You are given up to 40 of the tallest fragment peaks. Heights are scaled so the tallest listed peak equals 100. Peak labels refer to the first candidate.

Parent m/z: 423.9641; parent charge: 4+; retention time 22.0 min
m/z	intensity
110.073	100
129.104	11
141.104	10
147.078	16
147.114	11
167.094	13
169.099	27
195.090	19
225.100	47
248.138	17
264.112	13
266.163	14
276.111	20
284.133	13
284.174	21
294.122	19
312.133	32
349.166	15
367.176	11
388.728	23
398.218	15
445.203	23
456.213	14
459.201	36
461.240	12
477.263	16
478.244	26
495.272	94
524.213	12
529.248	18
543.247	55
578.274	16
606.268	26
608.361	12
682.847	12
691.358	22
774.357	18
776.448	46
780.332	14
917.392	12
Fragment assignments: 110.073 = immonium H, 129.104 = y1-H2O, 141.104 = PA-CO internal, 147.078 = a2, 147.114 = y1, 167.094 = GH-CO internal, 169.099 = PA internal, 195.090 = GH internal, 225.100 = SH internal, 248.138 = y4^2, 266.163 = y2-H2O, 284.174 = y2, 294.122 = b3-H2O, 312.133 = b3, 349.166 = PNH internal, 388.728 = y7^2, 398.218 = y3, 459.201 = b9^2, 461.240 = y13^3, 477.263 = y4-H2O, 478.244 = y4-NH3, 495.272 = y4, 524.213 = b5, 543.247 = b11^2, 606.268 = PDAQGH internal, 608.361 = y5, 682.847 = y13-NH3^2, 691.358 = y13^2, 776.448 = y7, 780.332 = b8, 917.392 = b9
Potential peptides:
#1 SSHPDAQGHPAIPNHK (99%)
Mods: none | Monoisotopic mass: 1691.8128 Da | Organism: Homo sapiens | Neutral mass: 1691.827 Da | Residues the ladder does not order: S1-H3, P4-D5, A6-G8, P10-A11

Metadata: Sampled organism(s): Homo sapiens. Method used for fragmentation: HCD.